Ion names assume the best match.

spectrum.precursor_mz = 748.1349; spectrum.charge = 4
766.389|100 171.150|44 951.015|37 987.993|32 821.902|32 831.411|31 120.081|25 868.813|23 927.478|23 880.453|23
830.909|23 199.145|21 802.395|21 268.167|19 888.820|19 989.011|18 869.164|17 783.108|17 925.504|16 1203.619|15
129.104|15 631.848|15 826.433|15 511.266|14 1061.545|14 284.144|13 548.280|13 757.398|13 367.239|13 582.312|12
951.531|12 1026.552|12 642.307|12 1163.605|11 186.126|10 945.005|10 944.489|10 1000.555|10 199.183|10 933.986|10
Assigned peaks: 120.08 is imm. F; 171.15 is a2; 199.15 is b2; 268.17 is b3-H2O; 284.14 is int. PW; 367.24 is b4-H2O; 511.27 is y15^3+; 582.31 is y11^2+; 631.85 is y12^2+; 642.31 is y6; 757.40 is y15-H2O^2+; 766.39 is y15^2+; 802.40 is y22^3+; 821.90 is y16-H2O^2+; 826.43 is y8; 830.91 is y16^2+; 831.41 is y23^3+; 880.45 is y17^2+; 925.50 is y9; 944.49 is y18^2+; 987.99 is y19^2+; 1026.55 is y10; 1061.55 is y20^2+; 1163.61 is y11
Likeliest peptide: VVSVLSPWFSQVEPGDVHTVALSHGEGR
Confidence: probable
Elemental formula: C134H205N37O41; Precursor error: +0.4 ppm; Intensity explained: 67%; Bonds covered: 15 of 27; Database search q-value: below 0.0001; From protein: AIR synthase related protein, C-terminal domain (DEACI_1918, A0A8S0WNE0); Location: 1206-1233; Taxon: Acididesulfobacillus acetoxydans; Precursor neutral mass: 2988.510 Da

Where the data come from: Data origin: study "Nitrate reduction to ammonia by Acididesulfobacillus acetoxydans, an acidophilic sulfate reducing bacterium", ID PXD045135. The sample derives from Acididesulfobacillus acetoxydans. Experimental condition: strain: DSM 29876; material: cells; medium: anoxic basal medium with glycerol and yeast extract; time: mid-exponential phase; treatment: nitrate as electron acceptor (20 mM nitrate). Digestion protease: trypsin. Run on Orbitrap Exploris 480, fragmented with HCD.